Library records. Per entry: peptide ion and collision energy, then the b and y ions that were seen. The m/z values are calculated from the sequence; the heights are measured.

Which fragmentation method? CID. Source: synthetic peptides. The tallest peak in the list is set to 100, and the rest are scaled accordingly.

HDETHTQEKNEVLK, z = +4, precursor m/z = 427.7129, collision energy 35
<peaks>
127.050,0.1 <b2++>
147.113,25.7 <y1+>
180.136,0.9 <y3++>
191.572,1.5 <b3++>
207.419,1.6 <b5+++>
241.102,0.7 <b6+++>
242.095,6.8 <b4++>
244.153,3.6 <y6+++>
253.093,15.5 <b2+>
260.197,13.2 <y2+>
283.788,2.7 <b7+++>
287.168,2.1 <y7+++>
301.679,11.9 <y5++>
310.625,21.8 <b5++>
326.802,3.3 <b8+++>
359.265,24.7 <y3+>
361.149,11.0 <b6++>
365.727,10.3 <y6++>
369.500,10.5 <b9+++>
382.136,37.6 <b3+>
407.515,15.4 <b10+++>
409.223,27.3 <y10+++>
425.178,0.1 <b7++>
442.905,100.0 <y11+++>
450.529,5.0 <b11+++>
483.552,30.2 <b12+++>
485.919,20.6 <y12+++>
488.308,29.9 <y4+>
489.699,53.9 <b8++>
494.277,7.9 <y8++>
544.801,98.6 <y9++>
553.747,17.3 <b9++>
602.351,31.5 <y5+>
610.768,4.7 <b10++>
613.330,5.6 <y10++>
620.242,4.9 <b5+>
675.289,5.8 <b11++>
721.290,2.3 <b6+>
724.824,4.4 <b12++>
728.376,0.9 <y12++>
730.446,3.1 <y6+>
781.366,0.1 <b13++>
849.349,1.2 <b7+>
859.488,2.0 <y7+>
978.391,2.5 <b8+>
987.547,0.1 <y8+>
1088.595,0.2 <y9+>
1326.701,0.1 <y11+>
</peaks>

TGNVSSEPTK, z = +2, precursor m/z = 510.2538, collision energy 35
<peaks>
159.076,3.7 <b2+>
248.160,3.7 <y2+>
273.119,28.3 <b3+>
281.148,0.9 <y5++>
345.213,50.2 <y3+>
372.188,35.3 <b4+>
431.219,10.0 <y8++>
459.220,9.0 <b5+>
474.256,96.9 <y4+>
546.252,77.1 <b6+>
561.288,36.1 <y5+>
648.320,100.0 <y6+>
675.294,20.6 <b7+>
747.388,22.3 <y7+>
772.347,32.4 <b8+>
861.431,16.6 <y8+>
873.395,8.1 <b9+>
918.453,3.0 <y9+>
</peaks>

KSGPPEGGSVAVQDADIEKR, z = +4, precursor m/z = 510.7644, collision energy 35
<peaks>
152.111,0.5 <y2++>
175.119,4.7 <y1+>
185.608,1.0 <b4++>
216.134,2.3 <b2+>
220.794,0.6 <y5+++>
234.134,6.4 <b5++>
273.156,3.3 <b3+>
273.174,3.3 <y4++>
282.815,1.2 <y7+++>
298.656,15.1 <b6++>
303.214,2.7 <y2+>
325.502,3.2 <y8+++>
327.166,2.6 <b7++>
330.687,2.6 <y5++>
355.677,3.1 <b8++>
358.524,10.4 <y9+++>
366.206,4.3 <y6++>
370.208,15.2 <b4+>
382.203,9.0 <y10+++>
399.193,7.5 <b9++>
415.226,12.3 <y11+++>
423.719,5.4 <y7++>
432.257,4.8 <y3+>
444.237,7.3 <y12+++>
448.727,17.3 <b10++>
463.244,7.7 <y13+++>
467.261,12.4 <b5+>
482.251,21.5 <y14+++>
484.246,20.1 <b11++>
487.749,28.7 <y8++>
525.265,5.3 <y15+++>
533.780,2.5 <b12++>
537.283,29.4 <y9++>
545.341,4.9 <y4+>
557.616,8.6 <y16+++>
572.801,100.0 <y10++>
589.967,9.7 <y17+++>
596.304,15.0 <b6+>
608.974,5.7 <y18+++>
622.336,19.4 <y11++>
622.646,19.4 <b19+++>
653.325,8.3 <b7+>
655.323,4.2 <b14++>
660.367,4.2 <y5+>
665.852,11.1 <y12++>
690.841,2.0 <b15++>
694.362,10.3 <y13++>
710.347,2.8 <b8+>
722.873,37.3 <y14++>
731.405,1.7 <y6+>
748.355,1.3 <b16++>
787.394,5.4 <y15++>
797.379,3.7 <b9+>
846.432,1.8 <y7+>
869.418,1.1 <b18++>
884.447,0.4 <y17++>
896.447,2.1 <b10+>
933.466,0.4 <b19++>
956.474,0.2 <y19++>
967.484,0.4 <b11+>
</peaks>

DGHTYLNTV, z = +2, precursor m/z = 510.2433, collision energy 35
<peaks>
173.056,0.9 <b2+>
206.085,0.1 <b4++>
219.134,15.9 <y2+>
310.115,0.5 <b3+>
333.177,7.4 <y3+>
344.158,0.1 <b6++>
401.180,1.9 <b7++>
411.162,1.6 <b4+>
424.219,0.1 <y7++>
446.261,2.3 <y4+>
451.704,100.0 <b8++>
452.730,2.4 <y8++>
574.226,3.3 <b5+>
609.324,0.6 <y5+>
687.310,19.0 <b6+>
710.372,0.3 <y6+>
801.353,27.8 <b7+>
902.400,19.3 <b8+>
904.452,0.5 <y8+>
</peaks>

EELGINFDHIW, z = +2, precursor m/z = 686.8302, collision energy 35
<peaks>
205.097,4.1 <y1+>
259.092,5.7 <b2+>
318.181,2.8 <y2+>
359.171,0.1 <y5++>
372.177,3.3 <b3+>
416.193,0.3 <y6++>
429.198,3.3 <b4+>
455.240,6.0 <y3+>
472.735,1.1 <y7++>
501.246,1.9 <y8++>
528.243,2.5 <b9++>
542.282,7.8 <b5+>
557.788,36.4 <y9++>
570.267,18.7 <y4+>
584.785,6.6 <b10++>
622.309,1.0 <y10++>
656.325,3.7 <b6+>
717.336,26.0 <y5+>
803.393,2.0 <b7+>
831.378,100.0 <y6+>
918.420,1.3 <b8+>
944.462,8.8 <y7+>
1001.484,28.9 <y8+>
1055.479,3.2 <b9+>
1114.568,12.3 <y9+>
1168.563,9.4 <b10+>
1243.611,0.3 <y10+>
</peaks>